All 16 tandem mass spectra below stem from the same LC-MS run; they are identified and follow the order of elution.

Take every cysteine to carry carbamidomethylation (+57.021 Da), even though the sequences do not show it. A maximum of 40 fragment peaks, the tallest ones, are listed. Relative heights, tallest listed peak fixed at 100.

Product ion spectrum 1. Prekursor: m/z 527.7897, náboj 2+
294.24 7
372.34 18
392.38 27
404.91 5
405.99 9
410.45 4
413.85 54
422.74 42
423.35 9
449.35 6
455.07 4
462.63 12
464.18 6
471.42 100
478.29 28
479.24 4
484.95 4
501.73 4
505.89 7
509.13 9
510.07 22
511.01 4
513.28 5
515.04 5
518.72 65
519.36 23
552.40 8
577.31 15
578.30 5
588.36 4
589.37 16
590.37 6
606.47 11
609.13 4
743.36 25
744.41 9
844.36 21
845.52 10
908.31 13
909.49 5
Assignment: LPTHQPSFK (prob. 0.99)
Bonds covered: 6 of 8
Protein: Cilia- and flagella-associated protein 36 (Tb10.70.1130, Q38B23)
Precursor neutral mass: 1053.565 Da
Peak labels:
y4	478.29
y5	606.47
y6	743.36
y7	844.36
y7++	422.74
y8++	471.42
b4	449.35
b5	577.31
b8	908.31
y5-H2O	588.36
y5-NH3	589.37
y7-H2O++	413.85
y6++ or b7-H2O++	372.34
precursor-H2O++	518.72
y4 iso1	479.24
b5 iso1	578.30
y5-NH3 iso1	590.37
y7 iso1	845.52
b8 iso1	909.49

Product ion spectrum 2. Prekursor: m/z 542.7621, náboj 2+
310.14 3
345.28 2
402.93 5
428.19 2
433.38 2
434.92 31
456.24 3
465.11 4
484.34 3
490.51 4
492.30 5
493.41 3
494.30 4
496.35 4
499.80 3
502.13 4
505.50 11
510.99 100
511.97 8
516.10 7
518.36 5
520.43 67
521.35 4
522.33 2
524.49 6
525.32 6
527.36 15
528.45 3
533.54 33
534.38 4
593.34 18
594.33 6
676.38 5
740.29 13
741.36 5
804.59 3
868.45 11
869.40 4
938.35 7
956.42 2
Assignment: SEKM[Oxidation]PWYK (prob. 0.99)
Bonds covered: 6 of 7
Precursor neutral mass: 1083.510 Da
Peak labels:
y2	310.14
y3	496.35
y4	593.34
y5	740.29
y6	868.45
y6++	434.92
b3	345.28
b4	492.30
b7	938.35
precursor-H2O++	533.54
y4 iso1	594.33
y5 iso1	741.36
y6 iso1	869.40

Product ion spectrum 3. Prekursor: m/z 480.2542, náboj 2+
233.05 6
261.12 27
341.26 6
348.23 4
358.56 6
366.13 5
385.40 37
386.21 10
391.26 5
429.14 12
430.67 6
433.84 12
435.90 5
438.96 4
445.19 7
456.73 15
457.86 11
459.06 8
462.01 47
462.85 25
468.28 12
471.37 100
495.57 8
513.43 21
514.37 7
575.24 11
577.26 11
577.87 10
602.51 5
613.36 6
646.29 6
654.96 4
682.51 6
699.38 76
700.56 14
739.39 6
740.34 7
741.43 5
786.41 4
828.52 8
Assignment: MESVQPLR (prob. 0.99)
Bonds covered: 5 of 7
Protein: MYND-type domain-containing protein (Tb07.21H15.320, Q57XS7)
Precursor neutral mass: 958.494 Da
Peak labels:
y3	385.40
y4	513.43
y6	699.38
y7	828.52
b2	261.12
b3	348.23
b5	575.24
y6-NH3	682.51
b4-H2O	429.14
a2	233.05
precursor-H2O++	471.37
y3 iso1	386.21
y4 iso1	514.37
y6 iso1	700.56

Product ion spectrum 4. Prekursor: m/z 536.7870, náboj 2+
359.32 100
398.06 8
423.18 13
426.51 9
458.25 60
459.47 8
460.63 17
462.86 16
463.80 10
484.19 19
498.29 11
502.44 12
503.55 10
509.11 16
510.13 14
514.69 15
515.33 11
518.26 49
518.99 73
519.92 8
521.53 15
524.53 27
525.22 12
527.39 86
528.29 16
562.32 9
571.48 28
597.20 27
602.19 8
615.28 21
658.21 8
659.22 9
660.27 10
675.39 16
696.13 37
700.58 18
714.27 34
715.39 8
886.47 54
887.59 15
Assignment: SVGEEIVPSR (prob. 0.99)
Bonds covered: 5 of 9
Protein: Acid phosphatase, putative (Tb10.6k15.3720, Q38AR1)
Precursor neutral mass: 1071.559 Da
Peak labels:
y3	359.32
y4	458.25
y5	571.48
y6	700.58
y8	886.47
b5	502.44
b6	615.28
b7	714.27
b5-H2O	484.19
precursor-H2O++	527.39
b7 iso1	715.39
y8 iso1	887.59

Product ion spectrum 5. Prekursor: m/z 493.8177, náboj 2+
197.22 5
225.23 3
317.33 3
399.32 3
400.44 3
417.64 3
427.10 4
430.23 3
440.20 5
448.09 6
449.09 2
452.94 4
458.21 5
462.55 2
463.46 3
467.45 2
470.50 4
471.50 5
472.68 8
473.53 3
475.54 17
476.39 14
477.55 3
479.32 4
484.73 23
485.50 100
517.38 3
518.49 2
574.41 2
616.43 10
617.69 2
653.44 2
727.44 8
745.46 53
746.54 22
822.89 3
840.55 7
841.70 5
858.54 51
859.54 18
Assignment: KIEVVTGLK (prob. 0.99)
Bonds covered: 5 of 8
Protein: Aminopeptidase, putative (Tb10.61.1870, Q387N9)
Precursor neutral mass: 985.621 Da
Peak labels:
y3	317.33
y5	517.38
y6	616.43
y7	745.46
y8	858.54
b2-NH3	225.23
b6-NH3	653.44
precursor-H2O++	484.73
y7 iso1	746.54
y8 iso1	859.54

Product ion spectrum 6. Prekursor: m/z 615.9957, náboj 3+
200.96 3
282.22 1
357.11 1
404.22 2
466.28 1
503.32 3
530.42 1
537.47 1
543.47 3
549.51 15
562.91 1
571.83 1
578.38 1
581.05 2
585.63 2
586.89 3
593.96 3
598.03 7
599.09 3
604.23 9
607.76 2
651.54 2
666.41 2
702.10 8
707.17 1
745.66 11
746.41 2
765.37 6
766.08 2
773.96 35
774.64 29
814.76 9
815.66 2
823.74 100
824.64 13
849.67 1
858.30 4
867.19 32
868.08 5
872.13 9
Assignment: ISVGSTELQANKDVTQR (prob. 0.99)
Bonds covered: 8 of 16
Protein: Putative DEAD-box RNA helicase HEL64 (HEL64, Q26696)
Precursor neutral mass: 1844.965 Da
Peak labels:
y4	503.32
y10++	586.89
y11++	651.54
y12++	702.10
y13++	745.66
y14++	773.96
y15++	823.74
y15+++	549.51
y16++	867.19
b2	200.96
y15-H2O++ or y15-NH3++	814.76

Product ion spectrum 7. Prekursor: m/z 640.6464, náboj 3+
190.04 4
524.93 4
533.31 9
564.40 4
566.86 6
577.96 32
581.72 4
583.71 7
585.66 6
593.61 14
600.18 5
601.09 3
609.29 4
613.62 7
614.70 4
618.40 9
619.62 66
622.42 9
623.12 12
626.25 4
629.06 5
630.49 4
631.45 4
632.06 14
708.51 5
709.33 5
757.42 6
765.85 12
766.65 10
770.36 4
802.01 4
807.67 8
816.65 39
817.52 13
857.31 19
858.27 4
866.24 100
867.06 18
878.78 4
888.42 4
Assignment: [Acetyl]-M[Oxidation]VTDDDWREGLKAPTK (prob. 0.90)
Bonds covered: 6 of 15
Protein: Probable eukaryotic initiation factor 4A (Tb10.70.3290, Q38BK1)
Precursor neutral mass: 1918.917 Da
Peak labels:
y10++	593.61
y12++	708.51
y13++	765.85
y14++	816.65
y15++	866.24
y15+++	577.96
b1	190.04
b10++	632.06
b10-H2O++	623.12
y15-H2O++ or y15-NH3++	857.31

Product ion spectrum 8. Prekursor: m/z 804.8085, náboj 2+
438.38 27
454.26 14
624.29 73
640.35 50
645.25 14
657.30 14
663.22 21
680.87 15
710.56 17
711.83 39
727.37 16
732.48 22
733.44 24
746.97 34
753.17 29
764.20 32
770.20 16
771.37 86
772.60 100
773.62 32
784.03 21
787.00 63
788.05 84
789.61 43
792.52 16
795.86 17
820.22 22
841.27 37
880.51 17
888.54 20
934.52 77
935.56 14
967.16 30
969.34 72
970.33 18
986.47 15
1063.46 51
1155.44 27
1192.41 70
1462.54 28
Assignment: GETEEEYMWCM[Oxidation]K (prob. 0.95)
Bonds covered: 8 of 11
Protein: Adenosylhomocysteinase (Tb11.01.1350, Q383X0)
Precursor neutral mass: 1607.602 Da
Peak labels:
y3	454.26
y4	640.35
y5	771.37
y6	934.52
y7	1063.46
y8	1192.41
y10++	711.83
b8	969.34
b9	1155.44
b11	1462.54
b6-H2O	657.30
precursor-H2O++	795.86
y6 iso1	935.56
b8 iso1	970.33

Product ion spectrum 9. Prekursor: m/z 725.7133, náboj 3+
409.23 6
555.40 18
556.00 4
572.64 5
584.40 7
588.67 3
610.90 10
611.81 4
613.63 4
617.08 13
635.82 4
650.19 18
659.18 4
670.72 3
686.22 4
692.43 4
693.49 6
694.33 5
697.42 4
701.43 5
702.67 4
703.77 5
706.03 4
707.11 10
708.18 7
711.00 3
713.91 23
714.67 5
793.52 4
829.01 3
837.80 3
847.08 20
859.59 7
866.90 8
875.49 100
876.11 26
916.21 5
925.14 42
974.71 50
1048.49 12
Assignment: QVVVGPNQEDLHSAEAVLNR (prob. 0.99)
Bonds covered: 6 of 19
Protein: Deoxyhypusine synthase (DHSc, Q38BX0)
Precursor neutral mass: 2174.118 Da
Peak labels:
y6	701.43
y8	859.59
y15++	847.08
y16++	875.49
y17++	925.14
y17+++	617.08
y18++	974.71
b12++	659.18
b10-H2O	1048.49
y10++ or y5-NH3	555.40
b12-H2O++ or y18+++	650.19
y16-H2O++ or y16-NH3++	866.90

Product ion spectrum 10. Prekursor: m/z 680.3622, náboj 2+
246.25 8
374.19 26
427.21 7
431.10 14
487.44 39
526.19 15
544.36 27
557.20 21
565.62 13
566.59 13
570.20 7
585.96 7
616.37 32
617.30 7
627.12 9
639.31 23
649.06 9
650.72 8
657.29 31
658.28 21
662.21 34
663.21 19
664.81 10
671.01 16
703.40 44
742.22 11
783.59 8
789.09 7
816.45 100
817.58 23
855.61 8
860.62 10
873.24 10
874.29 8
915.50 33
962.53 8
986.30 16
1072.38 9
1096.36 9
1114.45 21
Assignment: IDSEVLSELQAR (prob. 0.99)
Bonds covered: 8 of 11
Protein: Leucine-rich repeat protein (LRRP), putative (Tb09.160.3410, Q38F63)
Precursor neutral mass: 1358.710 Da
Peak labels:
y2	246.25
y3	374.19
y4	487.44
y5	616.37
y6	703.40
y7	816.45
y8	915.50
y10++	566.59
b5	544.36
b6	657.29
b10	1114.45
b4-H2O	427.21
b5-H2O	526.19
b6-H2O	639.31
y5 iso1	617.30
y7 iso1	817.58

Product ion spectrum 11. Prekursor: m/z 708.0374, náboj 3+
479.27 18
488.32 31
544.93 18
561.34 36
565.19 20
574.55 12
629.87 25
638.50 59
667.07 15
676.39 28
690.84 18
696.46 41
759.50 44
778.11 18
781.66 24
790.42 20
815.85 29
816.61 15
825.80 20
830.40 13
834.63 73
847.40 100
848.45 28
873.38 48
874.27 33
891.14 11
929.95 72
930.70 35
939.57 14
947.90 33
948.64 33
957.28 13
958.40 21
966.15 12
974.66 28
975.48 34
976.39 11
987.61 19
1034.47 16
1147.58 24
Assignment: LNNILEHISIQGNDGETVR (prob. 0.99)
Bonds covered: 11 of 18
Precursor neutral mass: 2121.090 Da
Peak labels:
y5	561.34
y6	676.39
y7	790.42
y8	847.40
y9	975.48
y9++	488.32
y10++	544.93
y14++	778.11
y15++	834.63
y16++	891.14
y17++	947.90
b9	1034.47
b10	1147.58
b10++	574.55
b11++	638.50
b12++	667.07
b14++	781.66
b18++	974.66
y8-NH3	830.40
y9-H2O++	479.27
y8 iso1	848.45
y9 iso1	976.39

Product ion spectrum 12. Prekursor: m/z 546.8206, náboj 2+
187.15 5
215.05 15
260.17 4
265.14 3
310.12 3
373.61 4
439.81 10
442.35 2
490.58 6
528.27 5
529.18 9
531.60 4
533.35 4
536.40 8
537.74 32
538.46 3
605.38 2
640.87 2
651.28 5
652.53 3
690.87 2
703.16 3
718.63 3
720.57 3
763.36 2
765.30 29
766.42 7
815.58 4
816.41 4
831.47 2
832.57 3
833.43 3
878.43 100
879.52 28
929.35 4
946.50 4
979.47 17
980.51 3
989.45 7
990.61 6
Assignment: ITLNDYIIK (prob. 0.99)
Bonds covered: 7 of 8
Protein: Dihydrolipoamide acetyltransferase component of pyruvate dehydrogenase complex (Tb10.6k15.3080, Q38AK7)
Precursor neutral mass: 1091.627 Da
Peak labels:
y2	260.17
y4	536.40
y5	651.28
y6	765.30
y7	878.43
y7++	439.81
y8	979.47
b2	215.05
b4	442.35
b7	833.43
b8	946.50
b3-H2O	310.12
b8-NH3	929.35
a2	187.15
a5	529.18
precursor-H2O++	537.74
y6 iso1	766.42
y7 iso1	879.52
y8 iso1	980.51

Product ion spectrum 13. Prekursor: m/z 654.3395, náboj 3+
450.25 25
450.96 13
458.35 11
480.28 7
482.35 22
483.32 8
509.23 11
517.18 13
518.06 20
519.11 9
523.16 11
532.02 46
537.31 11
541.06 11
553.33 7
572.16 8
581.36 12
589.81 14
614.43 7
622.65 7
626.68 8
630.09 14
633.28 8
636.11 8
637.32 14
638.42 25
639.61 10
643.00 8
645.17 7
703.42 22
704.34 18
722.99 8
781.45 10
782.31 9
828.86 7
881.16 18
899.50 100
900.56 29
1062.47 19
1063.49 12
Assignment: VTKEPLCYAPVWNDLR (prob. 0.90)
Bonds covered: 5 of 15
Protein: Glycerol kinase, glycosomal (GK, Q9NJP9)
Precursor neutral mass: 1959.997 Da
Peak labels:
y4	517.18
y5	703.42
y7	899.50
y7++	450.25
y14++	881.16
b4	458.35
b9	1062.47
b9++	532.02
b11++	630.09
b12++	722.99
b5-H2O	537.31
y7 iso1	900.56
b9 iso1	1063.49

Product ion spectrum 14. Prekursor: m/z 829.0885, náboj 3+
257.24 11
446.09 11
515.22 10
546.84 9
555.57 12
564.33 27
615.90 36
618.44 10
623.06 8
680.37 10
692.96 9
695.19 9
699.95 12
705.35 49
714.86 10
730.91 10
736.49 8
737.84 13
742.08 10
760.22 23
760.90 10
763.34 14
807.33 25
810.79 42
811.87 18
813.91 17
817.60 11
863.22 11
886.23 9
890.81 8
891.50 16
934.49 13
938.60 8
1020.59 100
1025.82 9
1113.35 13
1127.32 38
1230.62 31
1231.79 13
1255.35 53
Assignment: [Acetyl]-M[Oxidation]QQPSQQQIQPIDSLSPFLGGK (prob. 0.90)
Bonds covered: 8 of 21
Protein: Replication protein A subunit (Tb11.01.0870, Q384B5)
Precursor neutral mass: 2484.244 Da
Peak labels:
y6	618.44
y7	705.35
y12	1230.62
y12++	615.90
y14++	736.49
b3	446.09
b7	886.23
b9	1127.32
b9++	564.33
b10	1255.35
b15++	890.81
b16++	934.49
b19++	1113.35
a4	515.22
y10 or y19++	1020.59
y12 iso1	1231.79

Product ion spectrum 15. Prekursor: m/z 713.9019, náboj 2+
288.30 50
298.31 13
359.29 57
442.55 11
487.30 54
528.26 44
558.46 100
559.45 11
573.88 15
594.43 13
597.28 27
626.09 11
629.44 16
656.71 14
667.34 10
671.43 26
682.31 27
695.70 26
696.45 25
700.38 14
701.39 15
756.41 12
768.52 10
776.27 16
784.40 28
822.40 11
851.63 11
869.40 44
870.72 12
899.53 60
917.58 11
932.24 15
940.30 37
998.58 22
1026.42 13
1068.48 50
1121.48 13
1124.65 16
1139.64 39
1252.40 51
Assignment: LDEAVDLLAQALR (prob. 0.99)
Bonds covered: 8 of 12
Protein: Hsc70-interacting protein (Hip), putative (Tb03.5L5.520, Q580U1)
Precursor neutral mass: 1425.789 Da
Peak labels:
y2	288.30
y3	359.29
y4	487.30
y5	558.46
y6	671.43
y7	784.40
y8	899.53
y9	998.58
b5	528.26
b7	756.41
b8	869.40
b9	940.30
b10	1068.48
b11	1139.64
b11-H2O	1121.48
y5 iso1	559.45

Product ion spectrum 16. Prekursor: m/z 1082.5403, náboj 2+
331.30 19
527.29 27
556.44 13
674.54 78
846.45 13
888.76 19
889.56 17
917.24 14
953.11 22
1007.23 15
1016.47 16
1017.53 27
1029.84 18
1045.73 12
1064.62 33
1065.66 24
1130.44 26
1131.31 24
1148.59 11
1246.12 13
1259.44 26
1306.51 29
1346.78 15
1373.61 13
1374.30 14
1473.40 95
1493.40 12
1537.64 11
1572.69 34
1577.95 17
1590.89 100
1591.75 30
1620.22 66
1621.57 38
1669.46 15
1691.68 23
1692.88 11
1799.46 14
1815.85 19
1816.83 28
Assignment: QCIATPFTDLEDVFPVPSK (prob. 0.99)
Bonds covered: 8 of 18
Precursor neutral mass: 2163.066 Da
Peak labels:
y3	331.30
y5	527.29
y6	674.54
y8	888.76
y9	1017.53
y12	1346.78
y14	1590.89
y15	1691.68
y15++	846.45
b5-H2O	556.44
b9-H2O	1016.47
b12-H2O	1373.61
b16-H2O	1815.85
b16-NH3	1816.83
y10 or b10-NH3	1130.44
y14 iso1	1591.75
y15 iso1	1692.88

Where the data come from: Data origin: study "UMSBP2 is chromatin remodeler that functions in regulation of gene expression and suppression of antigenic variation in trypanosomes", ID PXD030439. Taxon: Trypanosoma brucei. The study examines whether the Trypanosoma brucei zinc-finger protein UMSBP2 acts as a chromatin remodeler. Proteins binding UMSBP2 were captured from cell lysate on an affinity column carrying UMSBP2, eluted with high salt, separated by SDS-PAGE, and gel bands were identified by LC-MS/MS. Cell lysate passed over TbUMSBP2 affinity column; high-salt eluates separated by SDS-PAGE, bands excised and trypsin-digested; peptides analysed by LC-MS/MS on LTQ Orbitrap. Experimental condition: material: cell lysate; treatment: affinity pull-down with TbUMSBP2 bait; extract: high-salt eluate, SDS-PAGE gel band, tryptic digest. Proteolysis was carried out with trypsin. Data were collected with CID fragmentation on LTQ Orbitrap. The fragment scans are low resolution (about ±0.5 m/z).